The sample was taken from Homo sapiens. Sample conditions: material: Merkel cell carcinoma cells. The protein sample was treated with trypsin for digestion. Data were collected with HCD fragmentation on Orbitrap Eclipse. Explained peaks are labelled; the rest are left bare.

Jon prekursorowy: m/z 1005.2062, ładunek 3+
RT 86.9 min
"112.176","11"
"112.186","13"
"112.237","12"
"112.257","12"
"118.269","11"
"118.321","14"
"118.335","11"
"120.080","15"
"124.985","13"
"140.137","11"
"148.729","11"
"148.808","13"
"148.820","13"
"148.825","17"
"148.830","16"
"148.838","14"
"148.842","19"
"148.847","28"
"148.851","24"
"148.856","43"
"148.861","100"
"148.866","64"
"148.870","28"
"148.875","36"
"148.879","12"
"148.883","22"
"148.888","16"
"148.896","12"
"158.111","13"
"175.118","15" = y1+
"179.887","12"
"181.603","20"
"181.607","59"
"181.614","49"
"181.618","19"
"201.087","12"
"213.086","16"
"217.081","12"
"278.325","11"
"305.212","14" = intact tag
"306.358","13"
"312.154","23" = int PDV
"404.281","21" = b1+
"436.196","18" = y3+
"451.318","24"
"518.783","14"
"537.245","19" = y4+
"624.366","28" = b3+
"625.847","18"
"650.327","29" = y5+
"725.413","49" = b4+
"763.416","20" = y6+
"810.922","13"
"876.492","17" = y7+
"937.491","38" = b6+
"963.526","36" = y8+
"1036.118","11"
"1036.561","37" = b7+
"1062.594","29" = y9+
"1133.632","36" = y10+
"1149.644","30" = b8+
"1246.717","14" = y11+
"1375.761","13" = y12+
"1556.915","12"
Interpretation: (tmtpro)-VGYTPDVLTDTTAELAVSLLLTTC(cam)R (0.99)
Molecular formula: C126[13C]7H222N30[15N]2O44S
Error: -1.5 ppm
Backbone bonds with an ion: 17 of 24
Protein's organism: Homo sapiens
Observed mass: 3012.597 Da